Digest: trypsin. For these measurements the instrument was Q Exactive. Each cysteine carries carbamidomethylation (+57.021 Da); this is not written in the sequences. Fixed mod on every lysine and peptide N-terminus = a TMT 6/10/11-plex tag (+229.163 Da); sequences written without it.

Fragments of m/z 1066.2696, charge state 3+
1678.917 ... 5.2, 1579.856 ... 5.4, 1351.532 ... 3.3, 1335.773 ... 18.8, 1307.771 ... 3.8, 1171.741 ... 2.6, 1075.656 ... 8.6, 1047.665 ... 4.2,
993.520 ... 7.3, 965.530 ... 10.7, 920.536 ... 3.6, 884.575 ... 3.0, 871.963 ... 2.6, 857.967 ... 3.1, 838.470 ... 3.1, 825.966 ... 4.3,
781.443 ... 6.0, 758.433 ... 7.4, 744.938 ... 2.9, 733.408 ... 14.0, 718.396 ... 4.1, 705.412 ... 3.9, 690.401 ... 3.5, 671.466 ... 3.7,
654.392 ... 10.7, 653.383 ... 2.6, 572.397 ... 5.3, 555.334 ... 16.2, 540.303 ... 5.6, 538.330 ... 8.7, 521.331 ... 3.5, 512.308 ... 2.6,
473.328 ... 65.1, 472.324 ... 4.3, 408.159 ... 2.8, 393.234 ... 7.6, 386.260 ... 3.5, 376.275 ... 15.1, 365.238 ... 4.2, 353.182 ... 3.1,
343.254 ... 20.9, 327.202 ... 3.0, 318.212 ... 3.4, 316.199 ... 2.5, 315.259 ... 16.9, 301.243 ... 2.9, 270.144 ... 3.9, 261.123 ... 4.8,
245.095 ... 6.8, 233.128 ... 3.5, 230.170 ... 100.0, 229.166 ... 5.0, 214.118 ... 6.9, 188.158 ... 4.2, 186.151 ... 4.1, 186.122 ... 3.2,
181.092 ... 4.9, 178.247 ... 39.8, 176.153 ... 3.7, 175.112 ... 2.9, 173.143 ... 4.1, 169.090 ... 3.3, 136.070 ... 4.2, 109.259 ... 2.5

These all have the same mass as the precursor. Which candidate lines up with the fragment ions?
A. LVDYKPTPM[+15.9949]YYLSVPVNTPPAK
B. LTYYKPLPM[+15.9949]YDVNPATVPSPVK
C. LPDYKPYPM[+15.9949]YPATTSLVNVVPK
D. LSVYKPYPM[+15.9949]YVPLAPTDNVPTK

LPDYKPYPM[+15.9949]YPATTSLVNVVPK, labeled C. Ion matches (b and y): 2 for A, 3 for B, 13 for C and 2 for D.

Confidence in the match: 99%
Fragment annotation: 230.170 [whole tag] | 270.144 [int. PAT] | 315.259 [a1] | 327.202 [int. LVN] | 343.254 [b1] | 376.275 [y1] | 408.159 [int. YPM[+15.9949]] | 473.328 [y2] | 538.330 [b5(2+)] | 555.334 [b3] | 572.397 [y3] | 671.466 [y4] | 690.401 [a4] | 718.396 [b4] | 733.408 [int. PDYK] | 781.443 [int. YKPY] | 871.963 [b10(2+)] | 884.575 [y6] | 993.520 [int. PDYKPY] | 1047.665 [a5] | 1075.656 [b5] | 1307.771 [a7] | 1335.773 [b7] | 1579.856 [b9] | 1678.917 [b10-CH4SO]